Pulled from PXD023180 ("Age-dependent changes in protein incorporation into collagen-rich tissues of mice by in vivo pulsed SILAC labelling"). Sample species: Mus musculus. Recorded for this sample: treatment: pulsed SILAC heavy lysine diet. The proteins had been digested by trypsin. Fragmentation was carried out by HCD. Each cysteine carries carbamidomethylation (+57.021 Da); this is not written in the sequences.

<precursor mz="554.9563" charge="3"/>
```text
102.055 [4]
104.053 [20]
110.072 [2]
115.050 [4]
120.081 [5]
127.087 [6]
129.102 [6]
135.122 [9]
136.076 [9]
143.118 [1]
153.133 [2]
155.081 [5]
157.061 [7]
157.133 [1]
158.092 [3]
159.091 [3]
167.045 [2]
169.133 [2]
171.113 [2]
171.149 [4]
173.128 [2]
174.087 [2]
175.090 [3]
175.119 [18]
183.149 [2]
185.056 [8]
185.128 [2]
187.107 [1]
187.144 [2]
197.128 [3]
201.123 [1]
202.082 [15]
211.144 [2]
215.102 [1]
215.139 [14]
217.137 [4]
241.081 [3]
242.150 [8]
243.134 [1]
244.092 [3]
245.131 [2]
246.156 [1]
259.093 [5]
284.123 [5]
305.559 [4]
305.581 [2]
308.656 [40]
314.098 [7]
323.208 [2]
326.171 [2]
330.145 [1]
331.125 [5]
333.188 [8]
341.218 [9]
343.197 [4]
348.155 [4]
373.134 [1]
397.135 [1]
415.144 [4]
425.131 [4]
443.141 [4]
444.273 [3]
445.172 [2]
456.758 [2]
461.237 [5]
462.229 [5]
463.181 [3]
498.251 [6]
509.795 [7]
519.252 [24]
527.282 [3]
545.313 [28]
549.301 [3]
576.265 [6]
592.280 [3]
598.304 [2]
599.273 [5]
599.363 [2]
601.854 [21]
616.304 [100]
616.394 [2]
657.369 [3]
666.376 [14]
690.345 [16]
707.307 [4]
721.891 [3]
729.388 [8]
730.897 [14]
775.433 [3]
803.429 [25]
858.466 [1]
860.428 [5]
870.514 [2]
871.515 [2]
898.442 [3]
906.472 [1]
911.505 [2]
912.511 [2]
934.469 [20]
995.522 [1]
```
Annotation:
175.12 y1
246.16 y2
333.19 y3
462.23 y4
519.25 y5
616.30 y6
308.66 y6^2
729.39 y7
860.43 y8
343.20 b3
527.28 b5
690.35 b6
803.43 b7
934.47 b8
158.09 y1-NH3
599.27 y6-NH3
211.14 b2-NH3
326.17 b3-NH3
775.43 a7
906.47 a8
127.09 internal-PG-CO
155.08 internal-PG
187.11 internal-VD-CO
215.10 internal-VD
217.14 internal-LM-CO
245.13 internal-LM
284.12 internal-PGE
330.15 internal-PSY-H2O
348.16 internal-PSY
461.24 internal-PSYL
463.18 internal-DPSY
592.28 internal-PSYLM
102.06 Imm-E
104.05 Imm-M
136.08 Imm-Y
Peptide: KVDPSYLMLPGESAR - 99%
Modified residues: none
Formula: C73H119N19O23S
Calculated mass: 1661.8447 Da
Mass error: +1.4 ppm
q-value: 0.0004
Taxon: Mus musculus
Measured neutral mass: 1661.847 Da